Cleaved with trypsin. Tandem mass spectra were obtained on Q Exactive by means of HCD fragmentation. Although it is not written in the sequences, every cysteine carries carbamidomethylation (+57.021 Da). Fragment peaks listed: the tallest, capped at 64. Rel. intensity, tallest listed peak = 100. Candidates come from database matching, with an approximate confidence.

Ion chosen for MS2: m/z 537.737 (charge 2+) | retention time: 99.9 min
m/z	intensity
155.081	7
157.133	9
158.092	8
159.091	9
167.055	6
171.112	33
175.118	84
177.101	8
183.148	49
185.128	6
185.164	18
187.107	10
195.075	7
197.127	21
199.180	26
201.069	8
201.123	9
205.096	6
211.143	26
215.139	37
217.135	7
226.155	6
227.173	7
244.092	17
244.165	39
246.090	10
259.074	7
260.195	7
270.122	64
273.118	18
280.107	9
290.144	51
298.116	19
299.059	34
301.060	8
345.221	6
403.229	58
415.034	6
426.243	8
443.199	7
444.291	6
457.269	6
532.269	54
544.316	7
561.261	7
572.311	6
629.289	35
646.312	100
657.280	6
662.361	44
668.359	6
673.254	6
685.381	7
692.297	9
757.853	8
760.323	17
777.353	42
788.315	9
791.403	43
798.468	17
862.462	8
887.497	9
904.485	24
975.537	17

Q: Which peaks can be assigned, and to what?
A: {"y1 +R": 175.118, "y2 +D": 290.144, "y3 +I": 403.229, "y4 +E": 532.269, "y5 +N": 646.312, "y6 +M": 777.353, "b2 +(-17.03)-QW": 298.116, "y1-NH3": 158.092, "y2-NH3": 273.118, "y5-NH3": 629.289, "y6-NH3": 760.323, "b2-H2O": 280.107, "a2": 270.122, "internal-NE": 244.092, "internal-MN": 246.090, "Imm-W": 159.091}

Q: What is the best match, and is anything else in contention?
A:
#1 (-17.03)-QWMNEIDR (high, 99%)

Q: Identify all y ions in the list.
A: y1, y2, y3, y4, y5 and y6.